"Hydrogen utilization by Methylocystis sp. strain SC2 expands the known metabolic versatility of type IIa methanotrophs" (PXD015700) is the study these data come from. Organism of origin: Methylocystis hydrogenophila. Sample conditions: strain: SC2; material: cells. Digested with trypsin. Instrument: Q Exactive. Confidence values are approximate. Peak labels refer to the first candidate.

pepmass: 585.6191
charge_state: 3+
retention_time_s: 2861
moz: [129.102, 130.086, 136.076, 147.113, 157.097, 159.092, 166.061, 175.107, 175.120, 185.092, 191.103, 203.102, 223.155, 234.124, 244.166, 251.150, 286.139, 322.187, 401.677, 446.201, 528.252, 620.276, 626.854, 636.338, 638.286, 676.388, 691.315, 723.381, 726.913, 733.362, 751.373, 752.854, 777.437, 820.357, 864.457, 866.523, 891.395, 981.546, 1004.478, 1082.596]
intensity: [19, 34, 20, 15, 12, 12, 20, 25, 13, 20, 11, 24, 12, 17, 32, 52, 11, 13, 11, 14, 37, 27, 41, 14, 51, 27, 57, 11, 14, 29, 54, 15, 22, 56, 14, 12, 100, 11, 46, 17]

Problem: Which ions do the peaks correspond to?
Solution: 175.120 y1, 528.252 y4, 691.315 y5, 820.357 y6, 891.395 y7, 446.201 y7^2+, 1004.478 y8, 752.854 y14^2+, 251.150 b2, 322.187 b3, 638.286 b7, 751.373 b8, 864.457 b9, 401.677 y6-H2O^2+, 620.276 b7-H2O, 733.362 b8-H2O, 223.155 a2, 723.381 a8, 136.076 immonium Y

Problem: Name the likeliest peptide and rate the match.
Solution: LHAGDGSILAEYSHER 99%

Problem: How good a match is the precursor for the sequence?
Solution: Using the theoretical m/z of 585.6201, one obtains an error of -1.6 ppm.